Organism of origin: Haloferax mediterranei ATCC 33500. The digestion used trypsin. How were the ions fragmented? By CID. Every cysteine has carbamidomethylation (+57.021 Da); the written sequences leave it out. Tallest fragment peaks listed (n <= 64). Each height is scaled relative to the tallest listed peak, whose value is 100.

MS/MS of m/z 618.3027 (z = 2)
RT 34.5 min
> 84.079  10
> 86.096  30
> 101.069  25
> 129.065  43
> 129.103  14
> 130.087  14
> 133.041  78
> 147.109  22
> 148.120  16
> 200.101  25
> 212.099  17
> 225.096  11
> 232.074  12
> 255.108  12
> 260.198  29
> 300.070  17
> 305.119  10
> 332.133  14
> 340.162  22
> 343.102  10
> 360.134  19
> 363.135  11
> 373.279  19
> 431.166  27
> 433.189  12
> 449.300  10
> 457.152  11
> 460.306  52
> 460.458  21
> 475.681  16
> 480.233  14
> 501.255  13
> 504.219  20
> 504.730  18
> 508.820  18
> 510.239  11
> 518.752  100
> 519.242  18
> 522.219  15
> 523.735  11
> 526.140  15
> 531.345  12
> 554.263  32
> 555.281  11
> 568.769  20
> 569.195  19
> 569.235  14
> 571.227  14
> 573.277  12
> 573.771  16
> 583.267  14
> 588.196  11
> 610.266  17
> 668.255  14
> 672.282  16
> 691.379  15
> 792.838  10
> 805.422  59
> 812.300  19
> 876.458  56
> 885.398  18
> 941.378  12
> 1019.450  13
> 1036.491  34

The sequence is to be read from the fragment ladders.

Given a precursor m/z of 618.3027 and a charge of 2+, the neutral mass equals 1234.591 Da.

y ions: C-terminus first, starting mass water plus a proton (19.018):
y2 260.198: +241.180 = a gap that could be K + L/I
y3 373.279: +113.081 = L/I
y4 460.306: +87.027 = S
y5 531.345: +71.039 = A
y6 691.379: +160.034 = C(+57.02)
y7 805.422: +114.043 = N
y8 876.458: +71.036 = A
y9 1036.491: +160.033 = C(+57.02)
Delta mass, final y ion to intact peptide (MH+): 199.11 = a gap that could be A + Q

Beginning at a proton (1.007), read the b ions from the N-terminus:
b? 129.065: +128.058 = a gap that could be Q, or A + G
b? 200.101: +71.036 = A
b? 360.134: +160.033 = C(+57.02)
b? 431.166: +71.032 = A

What the steps support is <gap 128.058>ACANCASL<gap 241.180>; they leave the rest open. L = Leu or Ile.

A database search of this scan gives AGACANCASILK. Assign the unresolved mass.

AG weighs 128.059, for the gap of 128.058.
LK weighs 241.179, for the gap of 241.180.
The whole peptide comes to 1234.580 Da, against 1234.591 measured.

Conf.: 0.99
Annotation: {"518.752": "y9^2", "133.041": "Imm-C(cam)", "805.422": "y7", "876.458": "y8", "460.306": "y4", "129.065": "b2", "1036.491": "y9", "554.263": "y10^2", "86.096": "Imm-L/I", "260.198": "y2", "431.166": "b5", "200.101": "b3", "373.279": "y3", "360.134": "b4", "573.771": "y11-H2O^2", "691.379": "y6", "130.087": "y1-NH3", "129.103": "y1-H2O", "1019.450": "y9-NH3", "232.074": "int. AC", "531.345": "y5", "510.239": "y9-NH3^2"}